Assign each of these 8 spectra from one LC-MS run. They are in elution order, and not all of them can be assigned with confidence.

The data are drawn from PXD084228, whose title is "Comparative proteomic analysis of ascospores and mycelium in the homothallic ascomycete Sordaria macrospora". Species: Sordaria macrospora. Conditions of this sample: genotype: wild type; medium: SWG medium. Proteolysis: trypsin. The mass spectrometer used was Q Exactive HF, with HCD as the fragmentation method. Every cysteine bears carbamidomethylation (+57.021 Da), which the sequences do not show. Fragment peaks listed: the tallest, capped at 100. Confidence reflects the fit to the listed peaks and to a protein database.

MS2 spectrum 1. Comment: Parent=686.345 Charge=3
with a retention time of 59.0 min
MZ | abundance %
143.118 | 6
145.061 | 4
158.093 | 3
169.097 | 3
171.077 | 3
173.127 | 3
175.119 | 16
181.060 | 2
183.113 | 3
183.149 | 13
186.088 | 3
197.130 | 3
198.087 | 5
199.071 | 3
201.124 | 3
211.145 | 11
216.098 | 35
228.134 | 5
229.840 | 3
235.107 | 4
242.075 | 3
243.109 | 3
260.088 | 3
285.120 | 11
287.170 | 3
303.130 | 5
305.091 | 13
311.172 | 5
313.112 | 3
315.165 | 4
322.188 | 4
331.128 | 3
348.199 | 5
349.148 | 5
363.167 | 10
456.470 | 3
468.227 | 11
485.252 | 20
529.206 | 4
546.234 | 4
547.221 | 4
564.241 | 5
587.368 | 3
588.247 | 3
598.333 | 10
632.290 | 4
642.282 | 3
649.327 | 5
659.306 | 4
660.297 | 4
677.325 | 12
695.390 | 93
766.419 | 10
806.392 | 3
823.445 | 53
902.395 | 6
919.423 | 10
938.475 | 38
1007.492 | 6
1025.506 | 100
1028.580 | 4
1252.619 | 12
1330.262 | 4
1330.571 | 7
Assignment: TNFSGGIQGGISN(+0.98)GAPIYFR (very high)
Peak labels: 1025.506 -> y9, 695.390 -> y5, 823.445 -> y7, 938.475 -> y8, 216.098 -> b2, 485.252 -> y3, 175.119 -> y1, 183.149 -> PI-CO internal, 677.325 -> b7, 468.227 -> y3-NH3, 211.145 -> PI internal, 919.423 -> b10, 766.419 -> y6, 363.167 -> b3, 598.333 -> y4, 1007.492 -> y9-H2O, 902.395 -> b10-NH3, 348.199 -> y5(2+), 564.241 -> b6, 228.134 -> GGI internal, 198.087 -> b2-H2O, 649.327 -> a7, 315.165 -> SGGI internal, 322.188 -> y2, 235.107 -> FS internal, 145.061 -> SG internal, 660.297 -> b7-NH3, 546.234 -> b6-H2O, 547.221 -> b6-NH3, 331.128 -> SN(+0.98)GA internal, 243.109 -> QGG internal, 186.088 -> QG internal, 158.093 -> y1-NH3, 173.127 -> IS-CO internal, 260.088 -> SN(+0.98)G internal, 169.097 -> AP internal, 199.071 -> b2-NH3, 242.075 -> SN(+0.98)G-H2O internal, 183.113 -> IS-H2O internal, 201.124 -> IS internal

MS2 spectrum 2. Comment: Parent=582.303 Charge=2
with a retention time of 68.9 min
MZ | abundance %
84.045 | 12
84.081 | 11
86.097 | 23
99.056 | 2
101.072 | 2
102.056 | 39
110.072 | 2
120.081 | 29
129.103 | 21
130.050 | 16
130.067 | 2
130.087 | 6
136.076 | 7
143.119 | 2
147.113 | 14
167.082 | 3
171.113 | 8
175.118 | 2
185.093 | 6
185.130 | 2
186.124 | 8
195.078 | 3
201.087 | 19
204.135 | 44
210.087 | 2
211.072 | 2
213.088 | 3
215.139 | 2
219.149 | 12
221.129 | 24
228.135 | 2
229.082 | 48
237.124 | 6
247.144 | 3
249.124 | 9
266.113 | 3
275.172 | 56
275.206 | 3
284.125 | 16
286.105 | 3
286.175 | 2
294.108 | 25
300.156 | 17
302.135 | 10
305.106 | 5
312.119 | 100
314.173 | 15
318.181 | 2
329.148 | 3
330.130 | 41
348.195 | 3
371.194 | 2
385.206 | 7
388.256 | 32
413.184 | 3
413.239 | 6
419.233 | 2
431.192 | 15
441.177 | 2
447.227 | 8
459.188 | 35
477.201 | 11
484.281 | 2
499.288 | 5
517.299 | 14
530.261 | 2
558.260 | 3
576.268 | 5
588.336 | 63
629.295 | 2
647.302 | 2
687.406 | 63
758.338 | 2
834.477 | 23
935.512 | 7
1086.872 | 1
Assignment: (+27.99)-AETFVAEIAGK (high)
Peak labels: 312.119 -> b3-H2O, 588.336 -> y6, 687.406 -> y7, 275.172 -> y3, 229.082 -> b2, 204.135 -> y2, 330.130 -> b3, 102.056 -> imm. E, 459.188 -> b4-H2O, 388.256 -> y4, 120.081 -> imm. F, 221.129 -> TF-CO internal, 834.477 -> y8, 86.097 -> imm. L/I, 129.103 -> y1-H2O, 201.087 -> a2, 300.156 -> VAE internal, 314.173 -> AEI internal, 517.299 -> y5, 147.113 -> y1, 84.045 -> imm. E-H2O, 219.149 -> FV-CO internal, 477.201 -> b4, 84.081 -> imm. K-NH3, 302.135 -> a3, 249.124 -> TF internal, 171.113 -> VA internal, 447.227 -> FVAE internal, 186.124 -> y2-H2O, 385.206 -> AEIA internal, 130.087 -> y1-NH3, 413.239 -> VAEI internal, 499.288 -> y5-H2O, 576.268 -> b5, 247.144 -> FV internal, 558.260 -> b5-H2O, 348.195 -> TFV internal, 318.181 -> FVA internal, 629.295 -> b6-H2O, 371.194 -> EIAG internal, 419.233 -> TFVA internal, 758.338 -> b7-H2O, 647.302 -> b6, 211.072 -> b2-H2O, 143.119 -> VA-CO internal, 185.130 -> IA internal

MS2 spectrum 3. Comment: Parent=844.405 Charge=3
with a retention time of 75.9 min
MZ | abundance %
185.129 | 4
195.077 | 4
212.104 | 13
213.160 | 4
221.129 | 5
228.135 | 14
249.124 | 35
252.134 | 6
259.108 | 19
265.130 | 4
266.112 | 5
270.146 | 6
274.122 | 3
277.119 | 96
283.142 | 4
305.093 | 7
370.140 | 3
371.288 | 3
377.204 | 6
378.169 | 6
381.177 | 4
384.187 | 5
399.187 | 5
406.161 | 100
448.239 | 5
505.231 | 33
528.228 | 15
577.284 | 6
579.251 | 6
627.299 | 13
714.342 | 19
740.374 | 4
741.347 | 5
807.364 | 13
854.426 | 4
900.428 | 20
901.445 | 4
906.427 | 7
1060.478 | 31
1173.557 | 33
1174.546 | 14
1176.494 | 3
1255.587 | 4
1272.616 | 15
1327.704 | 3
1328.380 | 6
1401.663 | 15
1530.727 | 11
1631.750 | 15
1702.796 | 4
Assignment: (+27.99)-TFEVINPATEEVICSVHEATEK (high)
Peak labels: 406.161 -> b3, 277.119 -> b2, 249.124 -> a2, 505.231 -> b4, 1173.557 -> y10, 1060.478 -> y9, 259.108 -> b2-H2O, 714.342 -> y6, 1401.663 -> y12, 1631.750 -> b14, 528.228 -> PATEE internal, 1272.616 -> y11, 228.135 -> IN internal, 212.104 -> NP internal, 627.299 -> PATEEV internal, 1530.727 -> y13, 378.169 -> a3, 377.204 -> y3, 252.134 -> PAT-H2O internal, 270.146 -> PAT internal, 577.284 -> y5, 448.239 -> y4, 399.187 -> PATE internal, 384.187 -> NPAT internal, 283.142 -> NPA internal, 1255.587 -> y11-NH3, 213.160 -> VI internal, 1702.796 -> y15, 274.122 -> IC internal

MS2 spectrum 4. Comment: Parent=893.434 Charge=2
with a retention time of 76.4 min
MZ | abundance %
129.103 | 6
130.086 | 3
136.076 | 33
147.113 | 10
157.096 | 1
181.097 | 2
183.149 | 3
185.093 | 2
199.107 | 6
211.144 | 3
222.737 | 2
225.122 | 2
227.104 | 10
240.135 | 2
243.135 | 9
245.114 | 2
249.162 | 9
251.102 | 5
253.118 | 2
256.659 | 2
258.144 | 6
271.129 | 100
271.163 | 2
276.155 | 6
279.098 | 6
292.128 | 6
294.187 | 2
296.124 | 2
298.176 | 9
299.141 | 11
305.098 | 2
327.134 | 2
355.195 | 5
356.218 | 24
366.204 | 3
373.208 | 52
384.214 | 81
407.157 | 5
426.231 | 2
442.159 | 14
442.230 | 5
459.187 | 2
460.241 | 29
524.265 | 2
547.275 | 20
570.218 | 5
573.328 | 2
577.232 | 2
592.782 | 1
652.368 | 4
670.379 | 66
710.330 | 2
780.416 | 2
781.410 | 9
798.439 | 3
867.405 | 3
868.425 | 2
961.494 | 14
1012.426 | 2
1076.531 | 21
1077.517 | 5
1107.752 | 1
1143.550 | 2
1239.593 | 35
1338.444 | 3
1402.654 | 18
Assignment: (+27.99)-ELLYYDYQPLSPEK (high)
Peak labels: 271.129 -> b2, 384.214 -> b3, 670.379 -> y6, 373.208 -> y3, 1239.593 -> y10, 136.076 -> imm. Y, 460.241 -> y4, 356.218 -> a3, 1076.531 -> y9, 547.275 -> b4, 1402.654 -> y11, 961.494 -> y8, 442.159 -> YYD internal, 299.141 -> YY-CO internal, 227.104 -> PE internal, 147.113 -> y1, 243.135 -> a2, 298.176 -> PLS internal, 781.410 -> y7-NH3, 199.107 -> PE-CO internal, 276.155 -> y2, 258.144 -> y2-H2O, 292.128 -> YQ internal, 129.103 -> y1-H2O, 279.098 -> YD internal, 251.102 -> YD-CO internal, 407.157 -> DYQ internal, 355.195 -> y3-H2O, 442.230 -> y4-H2O, 570.218 -> YDYQ internal, 652.368 -> y6-H2O, 366.204 -> b3-H2O, 211.144 -> PL internal, 183.149 -> PL-CO internal, 798.439 -> y7, 130.086 -> y1-NH3, 327.134 -> YY internal, 253.118 -> b2-H2O, 573.328 -> y5, 185.093 -> SP internal, 157.096 -> SP-CO internal

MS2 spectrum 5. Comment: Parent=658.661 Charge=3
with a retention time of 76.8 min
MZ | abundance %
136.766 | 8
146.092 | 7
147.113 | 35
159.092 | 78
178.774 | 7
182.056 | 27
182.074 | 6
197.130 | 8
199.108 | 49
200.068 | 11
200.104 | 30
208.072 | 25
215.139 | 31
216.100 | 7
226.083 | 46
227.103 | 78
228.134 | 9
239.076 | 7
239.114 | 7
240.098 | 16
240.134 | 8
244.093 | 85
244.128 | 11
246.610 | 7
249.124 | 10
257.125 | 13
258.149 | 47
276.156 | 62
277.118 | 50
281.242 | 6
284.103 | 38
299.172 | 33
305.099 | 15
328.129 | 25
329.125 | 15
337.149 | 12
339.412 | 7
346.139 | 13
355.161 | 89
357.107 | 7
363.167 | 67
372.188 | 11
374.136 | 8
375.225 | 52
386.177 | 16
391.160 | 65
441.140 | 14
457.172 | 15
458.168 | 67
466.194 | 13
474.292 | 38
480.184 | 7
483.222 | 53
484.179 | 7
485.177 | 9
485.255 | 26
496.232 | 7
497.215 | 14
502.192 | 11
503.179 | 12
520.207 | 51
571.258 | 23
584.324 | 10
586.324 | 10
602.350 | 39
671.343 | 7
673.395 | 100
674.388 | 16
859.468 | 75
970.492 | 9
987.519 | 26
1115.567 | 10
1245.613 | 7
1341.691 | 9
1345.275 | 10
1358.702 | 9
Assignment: (+27.99)-TNFEIPEQQWAQVVEK (high)
Peak labels: 673.395 -> y6, 355.161 -> PEQ internal, 244.093 -> b2, 227.103 -> PE internal, 159.092 -> imm. W, 859.468 -> y7, 363.167 -> a3, 391.160 -> b3, 276.156 -> y2, 483.222 -> PEQQ internal, 375.225 -> y3, 520.207 -> b4, 277.118 -> FE internal, 199.108 -> PE-CO internal, 258.149 -> y2-H2O, 226.083 -> b2-H2O, 602.350 -> y5, 474.292 -> y4, 147.113 -> y1, 299.172 -> AQV internal, 200.104 -> AQ internal, 485.255 -> y8-H2O(2+), 987.519 -> y8, 257.125 -> QQ internal, 337.149 -> PEQ-H2O internal, 503.179 -> b4-NH3, 502.192 -> b4-H2O, 249.124 -> FE-CO internal, 970.492 -> y8-NH3, 228.134 -> QV internal, 1341.691 -> y11, 374.136 -> b3-NH3, 671.343 -> y11(2+), 216.100 -> a2

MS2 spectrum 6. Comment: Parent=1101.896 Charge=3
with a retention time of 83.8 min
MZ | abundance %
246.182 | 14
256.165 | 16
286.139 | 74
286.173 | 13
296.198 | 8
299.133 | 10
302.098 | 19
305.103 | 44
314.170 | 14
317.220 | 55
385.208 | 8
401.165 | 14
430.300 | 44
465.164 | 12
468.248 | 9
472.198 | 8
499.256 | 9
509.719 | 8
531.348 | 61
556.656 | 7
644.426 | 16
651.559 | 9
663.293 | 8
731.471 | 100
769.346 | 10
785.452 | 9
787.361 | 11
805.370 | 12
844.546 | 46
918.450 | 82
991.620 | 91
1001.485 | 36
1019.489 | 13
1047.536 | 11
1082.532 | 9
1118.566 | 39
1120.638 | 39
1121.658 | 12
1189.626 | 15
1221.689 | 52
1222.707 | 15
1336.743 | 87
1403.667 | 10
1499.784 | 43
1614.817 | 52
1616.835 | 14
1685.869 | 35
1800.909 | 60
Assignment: AALSSSSSNITVVDAVDADYDTEFLSLTLAVK with an M+1 precursor (very high)
Peak labels: 731.471 -> y7, 991.620 -> y9, 1336.743 -> y12, 918.450 -> b10, 286.139 -> VDA internal, 531.348 -> y5, 1800.909 -> y16, 317.220 -> y3, 1221.689 -> y11, 1614.817 -> y14, 844.546 -> y8, 430.300 -> y4, 1499.784 -> y13, 1118.566 -> b12, 1001.485 -> b11-H2O, 1685.869 -> y15, 302.098 -> DAD internal, 644.426 -> y6, 256.165 -> b3, 314.170 -> VVD internal, 246.182 -> y2, 401.165 -> DAVD internal, 1019.489 -> b11, 465.164 -> DADY internal, 805.370 -> b9, 787.361 -> b9-H2O, 499.256 -> b6-H2O, 385.208 -> VVDA internal

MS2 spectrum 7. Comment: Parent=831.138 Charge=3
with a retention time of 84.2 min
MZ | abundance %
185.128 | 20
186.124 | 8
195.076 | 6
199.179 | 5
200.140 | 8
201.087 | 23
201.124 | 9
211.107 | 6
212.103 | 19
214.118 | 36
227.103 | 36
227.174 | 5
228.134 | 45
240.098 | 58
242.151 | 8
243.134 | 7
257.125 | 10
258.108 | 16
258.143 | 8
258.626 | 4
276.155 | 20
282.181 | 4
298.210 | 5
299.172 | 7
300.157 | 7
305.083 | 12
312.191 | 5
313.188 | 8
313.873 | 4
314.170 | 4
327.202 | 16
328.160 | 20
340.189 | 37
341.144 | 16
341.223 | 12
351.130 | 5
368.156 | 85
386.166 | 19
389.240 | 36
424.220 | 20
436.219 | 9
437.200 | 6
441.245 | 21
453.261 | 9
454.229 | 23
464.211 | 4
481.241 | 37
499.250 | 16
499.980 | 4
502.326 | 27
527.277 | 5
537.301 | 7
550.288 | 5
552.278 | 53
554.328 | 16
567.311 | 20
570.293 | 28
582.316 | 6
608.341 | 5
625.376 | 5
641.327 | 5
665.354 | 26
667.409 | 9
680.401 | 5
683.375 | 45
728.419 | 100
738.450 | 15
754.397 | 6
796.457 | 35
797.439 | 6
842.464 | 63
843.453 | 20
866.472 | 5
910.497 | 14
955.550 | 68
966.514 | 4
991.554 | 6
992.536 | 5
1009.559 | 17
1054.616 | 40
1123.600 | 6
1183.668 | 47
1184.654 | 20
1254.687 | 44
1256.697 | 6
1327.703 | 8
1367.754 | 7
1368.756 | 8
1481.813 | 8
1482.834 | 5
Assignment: EQQLALINVNLAEVLNPEIIEK with an M+1 precursor (very high)
Peak labels: 728.419 -> y6, 368.156 -> b3-H2O, 955.550 -> y8, 842.464 -> y7, 240.098 -> b2-H2O, 552.278 -> b5-H2O, 1183.668 -> y10, 228.134 -> IN internal, 683.375 -> b6, 1254.687 -> y11, 1054.616 -> y9, 340.189 -> PEI internal, 481.241 -> b4-H2O, 227.103 -> PE internal, 389.240 -> y3, 214.118 -> NV internal, 796.457 -> b7, 570.293 -> b5, 502.326 -> y4, 665.354 -> b6-H2O, 454.229 -> LNPE internal, 201.087 -> AE internal, 441.245 -> QQLA internal, 276.155 -> y2, 328.160 -> NVN internal, 185.128 -> LA internal, 212.103 -> NP internal, 386.166 -> b3, 1009.559 -> b9, 327.202 -> INV internal, 258.108 -> b2, 341.144 -> NPE internal, 499.250 -> b4, 910.497 -> b8, 257.125 -> QQ internal, 186.124 -> NV-CO internal, 313.188 -> QLA internal, 1481.813 -> y13, 242.151 -> QL internal, 1368.756 -> y12 13C, 200.140 -> IN-CO internal, 258.143 -> y2-H2O, 243.134 -> EI internal, 299.172 -> NLA internal, 1367.754 -> y12, 300.157 -> AEV internal, 1123.600 -> b10, 582.316 -> PEIIE internal, 991.554 -> b9-H2O, 298.210 -> LAL internal, 227.174 -> LI internal, 992.536 -> b9-NH3, 199.179 -> LI-CO internal, 314.170 -> LAE internal

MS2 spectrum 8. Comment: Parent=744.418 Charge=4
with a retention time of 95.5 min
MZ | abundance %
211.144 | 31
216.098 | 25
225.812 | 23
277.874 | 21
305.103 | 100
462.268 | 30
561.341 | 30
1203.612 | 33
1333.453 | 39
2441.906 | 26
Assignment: TNYGVASVLVSILEPIITNADQLVTVSR with an M+2 precursor (low)
Peak labels: 1203.612 -> y11, 462.268 -> y4, 561.341 -> y5, 216.098 -> b2